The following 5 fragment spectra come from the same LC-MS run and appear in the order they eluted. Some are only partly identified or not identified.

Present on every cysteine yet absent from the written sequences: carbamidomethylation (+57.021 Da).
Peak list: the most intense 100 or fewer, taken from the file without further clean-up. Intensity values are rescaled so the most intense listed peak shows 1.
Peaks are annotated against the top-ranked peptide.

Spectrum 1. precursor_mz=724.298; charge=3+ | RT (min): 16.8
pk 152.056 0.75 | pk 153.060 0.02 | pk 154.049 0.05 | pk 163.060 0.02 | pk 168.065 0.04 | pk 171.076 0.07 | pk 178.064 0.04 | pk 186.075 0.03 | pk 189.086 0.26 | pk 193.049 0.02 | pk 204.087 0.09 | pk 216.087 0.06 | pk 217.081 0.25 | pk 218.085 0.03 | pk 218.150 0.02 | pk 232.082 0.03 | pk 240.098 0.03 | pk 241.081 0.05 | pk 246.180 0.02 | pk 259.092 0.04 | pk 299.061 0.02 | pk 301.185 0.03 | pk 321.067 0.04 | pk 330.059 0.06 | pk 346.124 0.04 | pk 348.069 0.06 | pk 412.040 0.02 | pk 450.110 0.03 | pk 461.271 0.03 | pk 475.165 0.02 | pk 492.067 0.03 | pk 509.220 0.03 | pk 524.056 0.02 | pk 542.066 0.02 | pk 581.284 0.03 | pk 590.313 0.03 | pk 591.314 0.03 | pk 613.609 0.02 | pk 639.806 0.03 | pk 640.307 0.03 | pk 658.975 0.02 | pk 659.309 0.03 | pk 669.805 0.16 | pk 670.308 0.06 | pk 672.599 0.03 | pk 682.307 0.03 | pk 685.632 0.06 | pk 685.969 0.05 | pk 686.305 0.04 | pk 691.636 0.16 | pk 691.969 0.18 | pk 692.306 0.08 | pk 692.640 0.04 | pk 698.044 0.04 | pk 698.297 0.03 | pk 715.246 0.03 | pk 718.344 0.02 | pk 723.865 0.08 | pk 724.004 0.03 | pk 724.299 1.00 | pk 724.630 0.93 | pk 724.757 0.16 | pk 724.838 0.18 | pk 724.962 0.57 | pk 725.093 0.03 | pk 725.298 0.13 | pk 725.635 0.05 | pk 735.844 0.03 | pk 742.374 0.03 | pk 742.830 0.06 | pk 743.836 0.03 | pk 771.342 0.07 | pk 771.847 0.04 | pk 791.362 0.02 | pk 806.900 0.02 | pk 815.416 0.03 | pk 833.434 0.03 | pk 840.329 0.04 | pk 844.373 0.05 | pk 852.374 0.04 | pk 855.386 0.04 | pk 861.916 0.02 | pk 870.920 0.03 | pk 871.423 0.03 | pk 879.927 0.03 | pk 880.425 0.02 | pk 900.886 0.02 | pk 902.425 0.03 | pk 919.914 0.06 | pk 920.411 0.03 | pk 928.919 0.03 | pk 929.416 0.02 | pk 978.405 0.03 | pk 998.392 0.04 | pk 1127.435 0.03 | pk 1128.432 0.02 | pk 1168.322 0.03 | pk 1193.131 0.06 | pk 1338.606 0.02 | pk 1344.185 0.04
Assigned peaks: 189.086 a2; 217.081 b2; 218.085 b2+i; 246.180 y2; 346.124 b3; 461.271 y4; 475.165 b4; 590.313 y5; 691.636 precursor-98^3; 691.969 precursor-98^3+i; 692.306 precursor-98^3+2i; 692.640 precursor-98^3+3i; 724.299 precursor^3; 724.630 precursor^3+i; 724.962 precursor^3+2i; 725.298 precursor^3+3i; 735.844 y13-98^2; 815.416 y7-18; 833.434 y7; 928.919 y16-98^2; 929.416 y16-98^2+i
Match: SEEEQSSS[Phospho]S[Phospho]VKKDETNVK
Reliability: 30%
Other candidates: SEEEQS[Phospho]S[Phospho]SSVKKDETNVK 20%; SEEEQS[Phospho]SSS[Phospho]VKKDETNVK 20%; SEEEQSS[Phospho]SS[Phospho]VKKDETNVK 10%

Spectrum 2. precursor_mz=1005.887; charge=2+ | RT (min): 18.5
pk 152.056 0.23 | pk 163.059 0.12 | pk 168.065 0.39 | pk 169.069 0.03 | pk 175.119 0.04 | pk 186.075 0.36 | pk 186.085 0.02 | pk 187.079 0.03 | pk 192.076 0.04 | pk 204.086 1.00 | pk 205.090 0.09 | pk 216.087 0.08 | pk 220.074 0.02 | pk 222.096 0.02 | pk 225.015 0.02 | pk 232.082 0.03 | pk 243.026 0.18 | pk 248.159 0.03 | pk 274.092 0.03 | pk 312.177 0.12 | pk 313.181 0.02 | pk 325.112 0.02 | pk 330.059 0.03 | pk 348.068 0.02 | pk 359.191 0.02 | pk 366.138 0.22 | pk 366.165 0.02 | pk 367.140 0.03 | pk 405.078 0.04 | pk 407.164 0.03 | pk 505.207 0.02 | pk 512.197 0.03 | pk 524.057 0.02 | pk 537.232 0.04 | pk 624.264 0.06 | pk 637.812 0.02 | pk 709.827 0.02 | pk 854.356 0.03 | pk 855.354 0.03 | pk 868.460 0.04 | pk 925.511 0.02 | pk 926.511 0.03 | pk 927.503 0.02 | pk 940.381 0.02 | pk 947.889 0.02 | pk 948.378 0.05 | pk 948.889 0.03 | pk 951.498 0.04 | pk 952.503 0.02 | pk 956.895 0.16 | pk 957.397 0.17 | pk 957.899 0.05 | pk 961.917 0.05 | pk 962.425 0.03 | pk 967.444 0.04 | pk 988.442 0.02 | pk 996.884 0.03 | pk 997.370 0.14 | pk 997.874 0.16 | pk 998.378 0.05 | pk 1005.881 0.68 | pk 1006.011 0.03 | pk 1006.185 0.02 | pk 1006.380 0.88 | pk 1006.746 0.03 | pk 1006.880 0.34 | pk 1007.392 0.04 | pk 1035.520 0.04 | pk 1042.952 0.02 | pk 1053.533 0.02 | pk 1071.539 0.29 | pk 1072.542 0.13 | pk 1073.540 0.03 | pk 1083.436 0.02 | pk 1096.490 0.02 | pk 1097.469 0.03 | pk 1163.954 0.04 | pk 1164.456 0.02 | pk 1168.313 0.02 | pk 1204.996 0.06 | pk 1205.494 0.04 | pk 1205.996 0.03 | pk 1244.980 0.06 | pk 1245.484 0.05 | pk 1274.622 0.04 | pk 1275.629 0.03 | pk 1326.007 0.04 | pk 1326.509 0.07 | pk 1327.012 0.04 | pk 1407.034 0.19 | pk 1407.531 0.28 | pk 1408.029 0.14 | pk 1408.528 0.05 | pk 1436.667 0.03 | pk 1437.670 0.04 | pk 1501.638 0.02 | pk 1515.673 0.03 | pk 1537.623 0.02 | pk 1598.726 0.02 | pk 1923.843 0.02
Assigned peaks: 220.074 a2; 248.159 y2; 359.191 y3-18; 505.207 b4; 537.232 y4; 624.264 y5; 854.356 y7; 855.354 y7+i; 956.895 precursor-98^2; 957.397 precursor-98^2+i; 957.899 precursor-98^2+2i; 967.444 y8; 996.884 precursor-18^2; 997.370 precursor-17^2; 997.874 precursor-17^2+i; 998.378 precursor-17^2+2i; 1005.881 precursor^2; 1006.380 precursor^2+i; 1006.880 precursor^2+2i; 1096.490 y9; 1537.623 y13-98
Match: CSKES[Phospho]NEELTESCETK
Reliability: 90%
Cleavages seen: 7 of 15; Specificity: one end was not made by the enzyme

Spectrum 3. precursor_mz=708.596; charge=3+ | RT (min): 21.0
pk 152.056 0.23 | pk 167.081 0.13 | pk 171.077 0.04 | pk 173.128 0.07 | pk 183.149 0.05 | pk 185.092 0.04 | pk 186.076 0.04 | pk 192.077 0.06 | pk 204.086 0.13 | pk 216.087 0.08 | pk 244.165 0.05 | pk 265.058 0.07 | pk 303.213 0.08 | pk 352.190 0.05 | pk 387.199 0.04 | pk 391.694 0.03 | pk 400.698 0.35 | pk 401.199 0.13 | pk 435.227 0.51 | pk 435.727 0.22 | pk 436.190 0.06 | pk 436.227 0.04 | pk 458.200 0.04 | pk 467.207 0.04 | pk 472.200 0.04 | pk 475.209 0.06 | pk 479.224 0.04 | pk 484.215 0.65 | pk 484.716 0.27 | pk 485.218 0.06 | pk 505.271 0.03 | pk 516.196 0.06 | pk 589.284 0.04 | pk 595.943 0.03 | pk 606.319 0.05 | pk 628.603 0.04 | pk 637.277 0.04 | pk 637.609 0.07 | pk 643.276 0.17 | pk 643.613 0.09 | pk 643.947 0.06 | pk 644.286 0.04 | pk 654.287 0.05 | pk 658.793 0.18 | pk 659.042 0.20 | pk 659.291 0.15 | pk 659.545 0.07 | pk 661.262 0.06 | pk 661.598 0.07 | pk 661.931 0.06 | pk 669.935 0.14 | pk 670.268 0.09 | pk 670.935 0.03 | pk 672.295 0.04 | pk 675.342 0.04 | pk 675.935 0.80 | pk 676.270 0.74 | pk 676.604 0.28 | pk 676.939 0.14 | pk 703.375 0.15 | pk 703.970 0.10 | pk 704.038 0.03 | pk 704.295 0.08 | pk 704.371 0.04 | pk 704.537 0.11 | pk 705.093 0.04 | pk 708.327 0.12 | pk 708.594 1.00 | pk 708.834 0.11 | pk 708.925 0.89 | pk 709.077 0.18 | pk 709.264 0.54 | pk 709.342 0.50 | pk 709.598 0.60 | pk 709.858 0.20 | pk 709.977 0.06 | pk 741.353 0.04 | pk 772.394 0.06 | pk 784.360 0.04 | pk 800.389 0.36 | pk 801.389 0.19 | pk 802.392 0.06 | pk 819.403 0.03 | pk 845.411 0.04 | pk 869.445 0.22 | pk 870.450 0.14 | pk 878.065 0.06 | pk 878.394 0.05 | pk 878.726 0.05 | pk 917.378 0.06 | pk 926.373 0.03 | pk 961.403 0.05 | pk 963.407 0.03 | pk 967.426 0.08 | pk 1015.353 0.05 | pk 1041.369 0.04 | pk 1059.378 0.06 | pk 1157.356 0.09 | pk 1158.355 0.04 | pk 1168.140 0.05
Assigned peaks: 171.077 b2-98; 303.213 y2; 352.190 y6^2; 435.227 y8-98^2; 435.727 y8-98^2+i; 436.227 y8-98^2+2i; 475.209 y8-18^2; 484.215 y8^2; 484.716 y8^2+i; 485.218 y8^2+2i; 505.271 y4; 589.284 y10^2; 606.319 y5; 675.935 precursor-98^3; 676.270 precursor-98^3+i; 676.604 precursor-98^3+2i; 676.939 precursor-98^3+3i; 703.375 y6; 708.594 precursor^3; 708.925 precursor^3+i; 709.264 precursor^3+2i; 709.598 precursor^3+3i; 772.394 y7-98; 869.445 y8-98; 870.450 y8-98+i; 967.426 y8; 1059.378 b9-98; 1157.356 b9; 1158.355 b9+i
Match: TS[Phospho]SKES[Phospho]S[Phospho]PIPS[Phospho]PTSDRK
Reliability: 30%
Other candidates: T[Phospho]SSKES[Phospho]S[Phospho]PIPS[Phospho]PTSDRK 25%; TS[Phospho]S[Phospho]KESS[Phospho]PIPS[Phospho]PTSDRK 10%; T[Phospho]SS[Phospho]KESS[Phospho]PIPS[Phospho]PTSDRK 10%

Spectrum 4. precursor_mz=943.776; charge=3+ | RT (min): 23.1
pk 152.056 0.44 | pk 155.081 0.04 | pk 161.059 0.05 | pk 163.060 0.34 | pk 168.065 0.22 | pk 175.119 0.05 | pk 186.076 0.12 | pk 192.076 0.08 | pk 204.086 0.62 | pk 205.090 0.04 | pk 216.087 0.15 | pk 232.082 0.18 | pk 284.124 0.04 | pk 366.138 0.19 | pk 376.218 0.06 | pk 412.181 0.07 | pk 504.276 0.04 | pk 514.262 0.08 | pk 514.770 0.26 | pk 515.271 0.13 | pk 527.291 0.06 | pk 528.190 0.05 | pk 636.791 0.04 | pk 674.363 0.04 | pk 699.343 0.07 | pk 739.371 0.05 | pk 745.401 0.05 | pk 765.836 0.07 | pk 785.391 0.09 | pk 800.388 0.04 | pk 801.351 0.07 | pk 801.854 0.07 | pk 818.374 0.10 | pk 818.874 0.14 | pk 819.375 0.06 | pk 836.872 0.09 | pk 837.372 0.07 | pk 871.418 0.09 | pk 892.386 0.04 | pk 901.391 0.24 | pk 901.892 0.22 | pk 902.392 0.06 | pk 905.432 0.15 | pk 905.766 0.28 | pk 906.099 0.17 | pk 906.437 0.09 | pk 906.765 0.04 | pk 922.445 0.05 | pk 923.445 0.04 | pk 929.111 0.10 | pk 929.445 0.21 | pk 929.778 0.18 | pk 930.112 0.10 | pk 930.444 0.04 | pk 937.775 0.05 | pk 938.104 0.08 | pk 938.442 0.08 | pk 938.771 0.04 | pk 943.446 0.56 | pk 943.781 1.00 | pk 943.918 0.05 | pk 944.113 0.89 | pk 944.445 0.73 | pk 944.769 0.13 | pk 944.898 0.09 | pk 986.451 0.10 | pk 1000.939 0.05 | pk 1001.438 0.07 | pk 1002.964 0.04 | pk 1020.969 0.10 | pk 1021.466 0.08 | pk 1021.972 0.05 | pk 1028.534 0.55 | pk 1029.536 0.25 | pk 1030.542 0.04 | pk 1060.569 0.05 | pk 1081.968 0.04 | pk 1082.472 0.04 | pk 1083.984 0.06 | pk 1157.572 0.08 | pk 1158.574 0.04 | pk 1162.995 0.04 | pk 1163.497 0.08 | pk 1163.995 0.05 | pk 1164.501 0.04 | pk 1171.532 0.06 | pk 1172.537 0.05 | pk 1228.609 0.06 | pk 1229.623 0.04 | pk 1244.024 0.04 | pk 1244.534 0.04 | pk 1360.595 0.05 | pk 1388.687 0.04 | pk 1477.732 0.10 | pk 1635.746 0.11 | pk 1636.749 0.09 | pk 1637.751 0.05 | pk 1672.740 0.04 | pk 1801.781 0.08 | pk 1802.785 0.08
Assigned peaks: 284.124 int EPG; 376.218 y3; 412.181 int PGEQ; 504.276 y4; 514.262 b4; 514.770 y9^2; 515.271 y9^2+i; 636.791 b12^2; 699.343 b6; 765.836 b14^2; 800.388 b7; 801.351 b15^2; 801.854 b15^2+i; 836.872 b16^2; 837.372 b16^2+i; 871.418 b8; 892.386 b17-18^2; 901.391 b17^2; 901.892 b17^2+i; 902.392 b17^2+2i; 922.445 y17^2; 937.775 precursor-18^3; 938.104 precursor-18^3+i; 938.442 precursor-18^3+2i; 938.771 precursor-18^3+3i; 986.451 b9; 1028.534 y9; 1029.536 y9+i; 1030.542 y9+2i; 1157.572 y10; 1158.574 y10+i; 1171.532 b11; 1172.537 b11+i; 1228.609 y11; 1229.623 y11+i; 1672.740 b16; 1801.781 b17; 1802.785 b17+i
Match: RLEDGQTADGQTEEAAEPGEQLQTQK
Reliability: 99%
Cleavages seen: 13 of 25; Specificity: one end was not made by the enzyme

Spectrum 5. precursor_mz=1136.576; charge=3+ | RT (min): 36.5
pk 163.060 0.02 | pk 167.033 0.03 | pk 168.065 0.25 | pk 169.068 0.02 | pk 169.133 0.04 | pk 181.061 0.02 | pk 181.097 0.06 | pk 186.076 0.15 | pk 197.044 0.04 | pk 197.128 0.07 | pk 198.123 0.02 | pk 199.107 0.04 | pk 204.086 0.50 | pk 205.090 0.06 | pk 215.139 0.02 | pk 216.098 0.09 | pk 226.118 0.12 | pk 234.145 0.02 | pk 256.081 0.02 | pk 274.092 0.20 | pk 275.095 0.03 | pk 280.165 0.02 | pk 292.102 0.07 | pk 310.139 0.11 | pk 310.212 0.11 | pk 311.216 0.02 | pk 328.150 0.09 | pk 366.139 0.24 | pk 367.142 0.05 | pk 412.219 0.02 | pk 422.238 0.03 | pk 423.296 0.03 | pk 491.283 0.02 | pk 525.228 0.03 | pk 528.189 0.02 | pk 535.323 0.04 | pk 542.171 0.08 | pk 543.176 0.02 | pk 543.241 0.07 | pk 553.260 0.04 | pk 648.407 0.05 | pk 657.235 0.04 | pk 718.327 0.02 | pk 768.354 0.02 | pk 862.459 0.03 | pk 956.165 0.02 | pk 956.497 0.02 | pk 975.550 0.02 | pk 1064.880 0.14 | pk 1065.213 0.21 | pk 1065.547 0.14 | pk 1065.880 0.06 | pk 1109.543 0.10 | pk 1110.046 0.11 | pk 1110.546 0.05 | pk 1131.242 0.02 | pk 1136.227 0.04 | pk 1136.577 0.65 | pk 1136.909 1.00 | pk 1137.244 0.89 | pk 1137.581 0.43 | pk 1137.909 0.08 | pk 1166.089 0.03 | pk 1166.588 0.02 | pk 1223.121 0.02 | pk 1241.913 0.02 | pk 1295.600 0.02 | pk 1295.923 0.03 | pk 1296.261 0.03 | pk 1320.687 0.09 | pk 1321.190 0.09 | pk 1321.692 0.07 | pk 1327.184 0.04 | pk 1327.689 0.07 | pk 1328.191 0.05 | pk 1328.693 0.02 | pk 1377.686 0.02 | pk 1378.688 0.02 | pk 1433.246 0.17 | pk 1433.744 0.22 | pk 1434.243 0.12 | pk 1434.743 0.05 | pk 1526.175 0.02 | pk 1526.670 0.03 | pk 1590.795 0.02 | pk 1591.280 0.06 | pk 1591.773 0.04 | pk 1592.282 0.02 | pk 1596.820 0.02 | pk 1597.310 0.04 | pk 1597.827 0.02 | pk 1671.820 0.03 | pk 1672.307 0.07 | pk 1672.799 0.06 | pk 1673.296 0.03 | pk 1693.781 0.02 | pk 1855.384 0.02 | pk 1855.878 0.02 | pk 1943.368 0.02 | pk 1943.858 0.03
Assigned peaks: 216.098 b2; 234.145 y2; 491.283 y5; 525.228 b5-18; 543.241 b5; 768.354 b7; 862.459 y8; 1064.880 y30^3; 1065.213 y30^3+i; 1065.547 y30^3+2i; 1065.880 y30^3+3i; 1109.543 y21^2; 1110.046 y21^2+i; 1110.546 y21^2+2i; 1136.577 precursor^3; 1136.909 precursor^3+i; 1137.244 precursor^3+2i; 1137.581 precursor^3+3i; 1166.089 y22^2; 1166.588 y22^2+i; 1320.687 y25^2; 1321.190 y25^2+i; 1321.692 y25^2+2i; 1377.686 y13; 1378.688 y13+i; 1433.246 y27^2; 1433.744 y27^2+i; 1434.243 y27^2+2i; 1434.743 y27^2+3i; 1596.820 y30^2; 1597.310 y30^2+i; 1693.781 y16
Match: SQPTEPQPVLIPSININSDSGENKEEIGSLSK
Reliability: 90%
Cleavages seen: 10 of 31; Specificity: one end was not made by the enzyme

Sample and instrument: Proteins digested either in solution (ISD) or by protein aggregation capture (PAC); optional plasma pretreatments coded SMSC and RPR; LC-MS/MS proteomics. The digest was prepared with trypsin. Dissociation method: HCD.